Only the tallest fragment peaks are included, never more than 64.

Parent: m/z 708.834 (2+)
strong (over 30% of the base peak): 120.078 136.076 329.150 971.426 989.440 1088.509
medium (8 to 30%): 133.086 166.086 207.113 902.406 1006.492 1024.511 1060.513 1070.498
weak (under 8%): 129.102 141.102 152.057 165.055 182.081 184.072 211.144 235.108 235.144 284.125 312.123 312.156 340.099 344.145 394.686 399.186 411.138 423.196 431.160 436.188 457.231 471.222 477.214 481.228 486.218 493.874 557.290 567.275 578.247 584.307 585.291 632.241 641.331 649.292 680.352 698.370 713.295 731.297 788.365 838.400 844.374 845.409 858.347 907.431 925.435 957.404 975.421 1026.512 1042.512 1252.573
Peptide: IPFPEGM(ox)GGSVYF
Confidence: confident, 99%
Mods: oxidation on M7 | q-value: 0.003 | Neutral mass: 1415.653 Da | Stretches of unproven order: I1-P2, F3-E5
Matched peaks: 166.09 is y1 +F, 329.15 is y2 +Y, 211.14 is b2 +IP, 584.31 is b5 +FPE, 641.33 is b6 +G, 788.37 is b7 +M(ox), 902.41 is b9 +GG, 989.44 is b10 +S, 1088.51 is b11 +V, 971.43 is b10-H2O, 1024.51 is b11-CH4SO, 1070.50 is b11-H2O, 1060.51 is a11, 284.13 is PEG internal, 431.16 is PEGM(ox) internal, 471.22 is PFPE internal, 136.08 is immonium Y

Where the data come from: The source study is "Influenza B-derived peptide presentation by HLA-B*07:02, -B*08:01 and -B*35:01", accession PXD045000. Sampled organism(s): Homo sapiens. The sample: strain: C1R.B*35:01; material: B-lymphoblastoid cells; genotype: transfected with HLA-B*35:01; treatment: uninfected; extract: HLA class I peptides immunopurified with W6/32 antibody; fraction: pool 9. The peptides were measured without protease digestion. Spectra from Q Exactive.